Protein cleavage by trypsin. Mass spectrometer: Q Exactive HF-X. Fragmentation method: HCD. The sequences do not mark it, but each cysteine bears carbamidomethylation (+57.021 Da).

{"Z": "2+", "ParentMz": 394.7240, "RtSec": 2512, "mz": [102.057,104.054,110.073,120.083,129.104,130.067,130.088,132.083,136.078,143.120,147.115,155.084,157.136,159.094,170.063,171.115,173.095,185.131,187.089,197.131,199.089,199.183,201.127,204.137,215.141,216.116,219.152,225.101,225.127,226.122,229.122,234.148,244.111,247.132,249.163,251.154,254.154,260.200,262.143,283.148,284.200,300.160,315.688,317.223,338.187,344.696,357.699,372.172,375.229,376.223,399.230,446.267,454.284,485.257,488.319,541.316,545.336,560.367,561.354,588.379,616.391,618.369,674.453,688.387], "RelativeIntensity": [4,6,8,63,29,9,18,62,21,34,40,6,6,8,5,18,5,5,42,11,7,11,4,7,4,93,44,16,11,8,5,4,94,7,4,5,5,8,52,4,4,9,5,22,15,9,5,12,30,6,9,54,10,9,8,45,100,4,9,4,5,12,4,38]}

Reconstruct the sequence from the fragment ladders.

Neutral precursor mass: 787.433 Da, from m/z 394.7240 at charge 2+.

y ladder, read from the C-terminal end, beginning with water plus a proton (19.018):
y1 147.115: +128.097 = K
y2 262.143: +115.028 = D
y3 375.229: +113.086 = L/I
y4 446.267: +71.038 = A
y5 545.336: +99.069 = V
Gap between the last y ion and the whole peptide (MH+): 243.10 = a gap that could be D + K, or D + Q, or E + N, or G + W

That gives [243.10]VALDK; these steps do not settle the rest. Leu and Ile weigh the same, so both are written L.

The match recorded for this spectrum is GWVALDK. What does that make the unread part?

- GW: calculated 243.101, observed 243.10
Total: 787.423 Da calculated, 787.433 Da from the precursor.

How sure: confident
Ions assigned:
| m/z | ion |
|---|---|
| 129.104 | y(1)-18 |
| 130.088 | y(1)-17 |
| 143.120 | VA-28 internal |
| 147.115 | y(1) |
| 157.136 | AL-28 internal |
| 159.094 | imm(W) |
| 171.115 | VA internal |
| 185.131 | AL internal |
| 201.127 | LD-28 internal |
| 216.116 | a(2) |
| 229.122 | LD internal |
| 244.111 | b(2) |
| 262.143 | y(2) |
| 284.200 | VAL internal |
| 300.160 | ALD internal |
| 357.699 | y(6)-17^2+ |
| 375.229 | y(3) |
| 399.230 | VALD internal |
| 446.267 | y(4) |
| 545.336 | y(5) |